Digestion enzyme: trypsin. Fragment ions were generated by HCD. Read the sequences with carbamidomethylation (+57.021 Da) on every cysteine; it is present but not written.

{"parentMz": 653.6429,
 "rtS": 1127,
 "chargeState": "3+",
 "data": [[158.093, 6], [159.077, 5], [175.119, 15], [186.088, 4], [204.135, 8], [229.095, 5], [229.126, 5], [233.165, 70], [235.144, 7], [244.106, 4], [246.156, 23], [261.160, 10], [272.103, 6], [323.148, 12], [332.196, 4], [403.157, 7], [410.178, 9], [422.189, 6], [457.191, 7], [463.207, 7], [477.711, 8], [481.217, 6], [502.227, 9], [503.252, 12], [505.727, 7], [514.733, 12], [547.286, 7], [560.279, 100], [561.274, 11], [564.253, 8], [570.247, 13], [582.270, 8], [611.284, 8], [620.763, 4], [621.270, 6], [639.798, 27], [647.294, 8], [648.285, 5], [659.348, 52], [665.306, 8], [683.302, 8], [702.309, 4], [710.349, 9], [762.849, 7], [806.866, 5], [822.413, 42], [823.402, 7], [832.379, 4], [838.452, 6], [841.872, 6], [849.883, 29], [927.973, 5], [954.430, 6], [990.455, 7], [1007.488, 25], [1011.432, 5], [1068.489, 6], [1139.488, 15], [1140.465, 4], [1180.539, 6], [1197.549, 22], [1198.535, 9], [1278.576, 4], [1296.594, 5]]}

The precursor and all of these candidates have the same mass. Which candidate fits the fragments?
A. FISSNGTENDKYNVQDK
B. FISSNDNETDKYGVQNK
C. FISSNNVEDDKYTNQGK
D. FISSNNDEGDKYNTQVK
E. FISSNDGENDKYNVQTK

Answer: C (FISSNNVEDDKYTNQGK). b and y ions matched: 3 for A, 3 for B, 11 for C, 4 for D and 3 for E.

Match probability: 0.99
Marked peaks: 233.165 (a2) | 849.883 (y15^2) | 639.798 (y11-H2O^2) | 1197.549 (y10) | 261.160 (b2) | 710.349 (y6) | 204.135 (y2) | 403.157 (internal SSNN) | 547.286 (y5) | 762.849 (y13^2) | 838.452 (y7) | 1068.489 (y9) | 1296.594 (y11) | 332.196 (y3) | 1278.576 (y11-H2O)